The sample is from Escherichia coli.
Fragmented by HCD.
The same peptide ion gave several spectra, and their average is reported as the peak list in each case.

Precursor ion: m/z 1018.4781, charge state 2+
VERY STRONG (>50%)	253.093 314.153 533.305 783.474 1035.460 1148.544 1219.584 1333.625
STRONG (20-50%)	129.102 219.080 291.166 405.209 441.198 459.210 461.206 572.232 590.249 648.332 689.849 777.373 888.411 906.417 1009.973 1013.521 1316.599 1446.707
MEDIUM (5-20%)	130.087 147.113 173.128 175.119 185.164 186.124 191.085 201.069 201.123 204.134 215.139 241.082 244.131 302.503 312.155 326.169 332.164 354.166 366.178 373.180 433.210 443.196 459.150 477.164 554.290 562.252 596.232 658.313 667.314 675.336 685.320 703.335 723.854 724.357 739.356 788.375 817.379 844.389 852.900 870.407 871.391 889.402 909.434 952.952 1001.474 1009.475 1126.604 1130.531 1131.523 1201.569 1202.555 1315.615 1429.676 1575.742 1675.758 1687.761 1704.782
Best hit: MSIEEINALEEEDKNSGK
Posterior probability: 99%
Molecular formula: C83H138N22O35S
Theoretical neutral mass: 2034.9416 Da
Intensity explained: 75%
Backbone bonds with an ion: 17 of 17
Protein: Tyrosine--tRNA ligase (tyrS, P0AGJ9)
Species: Escherichia coli
Stretches of unproven order: none
Peak labels:
129.102 → y(1)-H2O
130.087 → y(1)-NH3
147.113 → y(1)
173.128 → internal SI-CO
186.124 → y(2)-H2O
191.085 → a(2)
201.069 → b(2)-H2O
201.123 → internal SI
204.134 → y(2)
219.080 → b(2)
244.131 → internal DK
291.166 → y(3)
314.153 → b(3)-H2O
332.164 → b(3)
405.209 → y(4)
433.210 → a(4)
443.196 → b(4)-H2O
459.210 → internal SIEE
461.206 → b(4)
533.305 → y(5)
562.252 → a(5)
572.232 → b(5)-H2O
590.249 → b(5)
648.332 → y(6)
658.313 → y(12)-H2O(2+)
667.314 → y(12)(2+)
675.336 → a(6)
685.320 → b(6)-H2O
703.335 → b(6)
723.854 → y(13)(2+)
724.357 → y(13)(2+) isotope
777.373 → y(7)
788.375 → y(14)(2+)
817.379 → b(7)
844.389 → y(15)-NH3(2+)
852.900 → y(15)(2+)
870.407 → b(8)-H2O
871.391 → b(8)-NH3
888.411 → b(8)
889.402 → b(8) isotope
906.417 → y(8)
909.434 → y(16)(2+)
952.952 → y(17)(2+)
1009.475 → precursor-H2O(2+)
1009.973 → precursor-NH3(2+)
1035.460 → y(9)
1130.531 → b(10)
1131.523 → y(10)-NH3
1148.544 → y(10)
1201.569 → y(11)-H2O
1202.555 → y(11)-NH3
1219.584 → y(11)
1315.615 → y(12)-H2O
1316.599 → y(12)-NH3
1333.625 → y(12)
1429.676 → y(13)-NH3
1446.707 → y(13)
1575.742 → y(14)
1687.761 → y(15)-NH3
1704.782 → y(15)